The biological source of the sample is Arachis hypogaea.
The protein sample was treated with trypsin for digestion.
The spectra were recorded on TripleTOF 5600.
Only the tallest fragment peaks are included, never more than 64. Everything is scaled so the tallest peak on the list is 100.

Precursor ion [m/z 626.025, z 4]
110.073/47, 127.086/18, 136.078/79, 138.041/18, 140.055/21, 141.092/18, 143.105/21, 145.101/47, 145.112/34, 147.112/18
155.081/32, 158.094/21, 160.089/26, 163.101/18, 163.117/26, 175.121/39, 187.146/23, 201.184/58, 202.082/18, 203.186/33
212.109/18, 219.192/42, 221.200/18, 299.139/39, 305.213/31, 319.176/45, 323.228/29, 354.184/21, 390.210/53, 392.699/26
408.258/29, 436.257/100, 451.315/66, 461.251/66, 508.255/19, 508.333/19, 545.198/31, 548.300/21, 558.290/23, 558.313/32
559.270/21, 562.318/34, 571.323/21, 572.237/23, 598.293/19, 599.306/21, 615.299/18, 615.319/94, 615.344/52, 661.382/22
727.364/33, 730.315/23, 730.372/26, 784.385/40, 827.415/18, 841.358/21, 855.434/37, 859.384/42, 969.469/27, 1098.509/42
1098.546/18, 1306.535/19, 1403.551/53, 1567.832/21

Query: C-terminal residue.
Arginine, symbol R.

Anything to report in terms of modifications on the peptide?
Yes, it bears an iTRAQ 8-plex tag on the N-terminus.

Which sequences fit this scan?
(itraq8)-MYQGAGGEPGGSMDEDGPAAGSR
How sure: 0.99

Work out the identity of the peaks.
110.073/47 unassigned, 127.086/18 int PG-28, 136.078/79 immonium Y, 138.041/18 unassigned, 140.055/21 unassigned, 141.092/18 unassigned, 143.105/21 unassigned, 145.101/47 unassigned, 145.112/34 unassigned, 147.112/18 unassigned
155.081/32 int PG, 158.094/21 y1-17, 160.089/26 y3^2, 163.101/18 unassigned, 163.117/26 unassigned, 175.121/39 y1, 187.146/23 unassigned, 201.184/58 unassigned, 202.082/18 int GGS, 203.186/33 unassigned
212.109/18 unassigned, 219.192/42 unassigned, 221.200/18 unassigned, 299.139/39 unassigned, 305.213/31 tag ion, 319.176/45 y3, 323.228/29 unassigned, 354.184/21 unassigned, 390.210/53 y4, 392.699/26 unassigned
408.258/29 a1, 436.257/100 b1, 451.315/66 unassigned, 461.251/66 y5, 508.255/19 unassigned, 508.333/19 unassigned, 545.198/31 int PGGSMD, 548.300/21 unassigned, 558.290/23 y6, 558.313/32 unassigned
559.270/21 unassigned, 562.318/34 unassigned, 571.323/21 a2, 572.237/23 unassigned, 598.293/19 y7-17, 599.306/21 b2, 615.299/18 unassigned, 615.319/94 y7, 615.344/52 unassigned, 661.382/22 unassigned
727.364/33 b3, 730.315/23 unassigned, 730.372/26 unassigned, 784.385/40 b4, 827.415/18 unassigned, 841.358/21 unassigned, 855.434/37 b5, 859.384/42 y9, 969.469/27 b7, 1098.509/42 b8
1098.546/18 unassigned, 1306.535/19 y14, 1403.551/53 unassigned, 1567.832/21 unassigned